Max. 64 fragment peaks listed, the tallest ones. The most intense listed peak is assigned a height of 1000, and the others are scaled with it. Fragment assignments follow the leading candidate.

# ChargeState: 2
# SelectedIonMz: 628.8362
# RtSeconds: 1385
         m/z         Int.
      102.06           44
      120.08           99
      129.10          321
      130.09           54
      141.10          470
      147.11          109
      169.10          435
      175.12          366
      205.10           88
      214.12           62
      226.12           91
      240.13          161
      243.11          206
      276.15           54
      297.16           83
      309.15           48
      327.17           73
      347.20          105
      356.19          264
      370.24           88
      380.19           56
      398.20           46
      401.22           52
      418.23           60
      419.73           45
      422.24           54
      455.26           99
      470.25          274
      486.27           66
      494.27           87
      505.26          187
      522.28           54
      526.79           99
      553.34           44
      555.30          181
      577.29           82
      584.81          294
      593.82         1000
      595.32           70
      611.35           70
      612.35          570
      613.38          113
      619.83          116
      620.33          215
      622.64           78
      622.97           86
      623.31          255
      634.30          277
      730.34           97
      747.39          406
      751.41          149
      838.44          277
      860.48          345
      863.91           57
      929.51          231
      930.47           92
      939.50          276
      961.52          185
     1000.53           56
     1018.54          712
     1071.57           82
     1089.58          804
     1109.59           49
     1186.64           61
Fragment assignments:
ion	m/z
imm. E	102.06
imm. F	120.08
y1	175.12
b2	205.10
b4-H2O	401.22
y7²⁺	419.73
y8²⁺	470.25
y4	494.27
y9²⁺	526.79
y10²⁺	555.30
prec-H2O²⁺	619.83
prec-NH3²⁺	620.33
y5	623.31
y6	751.41
y7	838.44
y8	939.50
y10	1109.59
Proposed peptides:
1) FGLTSKEFATR (0.99)
Mods: none
Matched intensity: 23%
Cleavages seen: 8 of 10
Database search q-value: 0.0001
Taxon: Akkermansia muciniphila
Neutral mass: 1255.658 Da
Further peaks fit a co-eluting peptide: APAGTLLESAAEK (2+, m/z 629.34): y1 147.11, b2 169.10, b3 240.13, y2 276.15, b4 297.16, y3 347.20, b5 398.20, y4 418.23, y5 505.26, y6 634.30, y7 747.39, y8 860.48, y9 961.52, y10 1018.54, y11 1089.58

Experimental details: Taxonomy: Akkermansia muciniphila ATCC BAA-835. Recorded for this sample: strain: MucT (ATCC BAA-835); material: cells; medium: basal medium; treatment: vehicle control; time: 12 h. Proteolysis was carried out with trypsin. The mass spectrometer used was Orbitrap Exploris 480, with HCD as the fragmentation method.